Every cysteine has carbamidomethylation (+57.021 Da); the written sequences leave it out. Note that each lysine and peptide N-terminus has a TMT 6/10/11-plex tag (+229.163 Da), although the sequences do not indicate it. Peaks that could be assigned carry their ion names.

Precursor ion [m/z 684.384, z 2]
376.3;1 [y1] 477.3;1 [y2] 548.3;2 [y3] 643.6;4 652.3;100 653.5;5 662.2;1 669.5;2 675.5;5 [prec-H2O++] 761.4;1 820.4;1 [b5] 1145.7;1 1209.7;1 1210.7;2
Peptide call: TM[+15.9949]ENVATK
Confidence: 90%
Could also be: none
Modifications: oxidation on M2 | Monoisotopic mass: 1366.7532 Da | Intensity explained: 8% | Backbone bonds with an ion: 3 of 7 | Source protein: protein disulfide-isomerase (PAPYR_5846, A0ABQ8UI21) | Organism: Paratrimastix pyriformis | Order not fixed by the main ion series: T1-V5

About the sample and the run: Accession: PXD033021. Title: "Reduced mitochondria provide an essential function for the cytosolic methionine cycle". The sample was sourced from Paratrimastix pyriformis. Conditions of this sample: material: cells; tmt channels: differential centrifugation subcellular fractions (LOPIT). Protease: trypsin. For these measurements the instrument was Orbitrap Fusion and fragmentation was done by CID. MS2 resolution: low (0.5 m/z tolerance).